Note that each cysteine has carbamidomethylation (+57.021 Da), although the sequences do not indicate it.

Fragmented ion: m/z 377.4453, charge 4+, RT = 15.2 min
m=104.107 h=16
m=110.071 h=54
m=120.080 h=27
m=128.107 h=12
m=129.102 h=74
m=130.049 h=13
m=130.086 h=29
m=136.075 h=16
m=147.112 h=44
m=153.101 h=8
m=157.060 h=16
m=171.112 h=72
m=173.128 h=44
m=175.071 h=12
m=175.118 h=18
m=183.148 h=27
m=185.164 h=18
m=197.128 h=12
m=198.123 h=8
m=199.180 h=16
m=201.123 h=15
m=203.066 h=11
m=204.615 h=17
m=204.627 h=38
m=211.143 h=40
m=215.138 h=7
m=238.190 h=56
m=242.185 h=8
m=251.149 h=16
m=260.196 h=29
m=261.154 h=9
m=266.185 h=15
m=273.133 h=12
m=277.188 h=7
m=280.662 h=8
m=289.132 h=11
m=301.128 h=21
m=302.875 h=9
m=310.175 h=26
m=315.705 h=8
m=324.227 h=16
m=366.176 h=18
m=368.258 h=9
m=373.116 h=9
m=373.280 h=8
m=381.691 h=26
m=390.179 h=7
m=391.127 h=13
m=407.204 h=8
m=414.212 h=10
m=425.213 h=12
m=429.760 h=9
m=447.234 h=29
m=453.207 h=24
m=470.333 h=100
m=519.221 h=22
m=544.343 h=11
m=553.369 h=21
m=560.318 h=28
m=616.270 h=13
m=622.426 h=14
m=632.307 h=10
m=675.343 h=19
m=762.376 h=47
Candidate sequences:
  KCTELISDIHYK (99%)
Formula: C66H107N17O21S
Monoisotopic mass: 1505.7548 Da
Mass error: -1.8 ppm
Source protein: Nebulette (Nebl, Q0II04)
Protein's organism: Mus musculus
Precursor neutral mass: 1505.752 Da
Assignments: 110.07 -> imm. H; 129.10 -> y1-H2O; 130.09 -> y1-NH3; 136.08 -> imm. Y; 147.11 -> y1; 280.66 -> y4++; 289.13 -> b2; 310.18 -> y2; 366.18 -> internal DIH; 373.12 -> internal CTE-H2O; 381.69 -> y6++; 390.18 -> b3; 391.13 -> internal CTE; 414.21 -> internal IHY; 447.23 -> y3; 453.21 -> internal SDIH; 519.22 -> b4; 560.32 -> y4; 632.31 -> b5; 675.34 -> y5; 762.38 -> y6

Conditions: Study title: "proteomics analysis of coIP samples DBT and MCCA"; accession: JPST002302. Derived from Mus musculus. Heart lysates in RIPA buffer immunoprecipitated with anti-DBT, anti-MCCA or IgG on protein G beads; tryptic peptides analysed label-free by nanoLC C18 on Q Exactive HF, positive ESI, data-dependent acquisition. The sample: genotype: wild type; treatment: anti-MCCA antibody pull-down. The digest was prepared with trypsin. Acquired with HCD fragmentation.